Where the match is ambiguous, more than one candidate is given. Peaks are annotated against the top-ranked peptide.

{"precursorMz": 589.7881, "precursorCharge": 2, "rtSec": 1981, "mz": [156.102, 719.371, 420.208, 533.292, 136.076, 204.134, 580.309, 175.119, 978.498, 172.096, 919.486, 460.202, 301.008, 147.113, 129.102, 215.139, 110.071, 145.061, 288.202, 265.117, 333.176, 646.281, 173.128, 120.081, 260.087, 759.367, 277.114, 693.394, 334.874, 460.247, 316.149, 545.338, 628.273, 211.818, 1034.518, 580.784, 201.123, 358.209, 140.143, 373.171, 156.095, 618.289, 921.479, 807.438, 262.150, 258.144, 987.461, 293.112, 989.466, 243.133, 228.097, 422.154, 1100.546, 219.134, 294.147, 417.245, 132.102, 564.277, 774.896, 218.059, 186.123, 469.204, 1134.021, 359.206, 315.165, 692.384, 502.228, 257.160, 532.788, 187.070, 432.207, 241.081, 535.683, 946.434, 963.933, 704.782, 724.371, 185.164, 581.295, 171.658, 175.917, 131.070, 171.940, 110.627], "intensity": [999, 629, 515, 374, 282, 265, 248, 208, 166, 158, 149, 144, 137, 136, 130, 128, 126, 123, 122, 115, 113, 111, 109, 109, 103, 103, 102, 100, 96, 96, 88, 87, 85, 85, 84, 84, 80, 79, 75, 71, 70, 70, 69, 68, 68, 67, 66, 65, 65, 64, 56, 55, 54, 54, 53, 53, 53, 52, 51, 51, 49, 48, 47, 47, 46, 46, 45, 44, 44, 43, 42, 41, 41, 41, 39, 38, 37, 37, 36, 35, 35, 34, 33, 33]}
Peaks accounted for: 147.113 [y1+] | 204.134 [y2+] | 333.176 [y3+] | 420.208 [y4+] | 533.292 [y5+] | 719.371 [y6+] | 919.486 [y7+] | 460.247 [y7++] | 1034.518 [y8+] | 145.061 [b2+] | 260.087 [b3+] | 460.202 [b4+] | 646.281 [b5+] | 759.367 [b6+] | 129.102 [y1-H2O+] | 186.123 [y2-H2O+] | 315.165 [y3-H2O+] | 316.149 [y3-NH3+] | 258.144 [y5-H2O++] | 628.273 [b5-H2O+] | 432.207 [a4+] | 618.289 [a5+] | 580.784 [p-H2O++] | 373.171 [internal GDK(lac)] | 502.228 [internal DK(lac)W]
Hits:
1. SGDK(lac)WISEGK [very likely, 90%]
Mods: lactylation on K4
Error: +0.1 ppm
Intensity explained: 40%
Backbone bonds with an ion: 8 of 9
Observed mass: 1177.562 Da
Stretches of unproven order: S1-G2

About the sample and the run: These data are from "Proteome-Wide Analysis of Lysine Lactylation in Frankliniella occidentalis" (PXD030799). Sample source (organism): Frankliniella sp. BIOUG14947-G11. The sample: material: whole insect; extract: anti-lactyllysine immunoaffinity enrichment. For digestion, trypsin was used. Mass spectrometer: Q Exactive HF. Fragmentation method: HCD.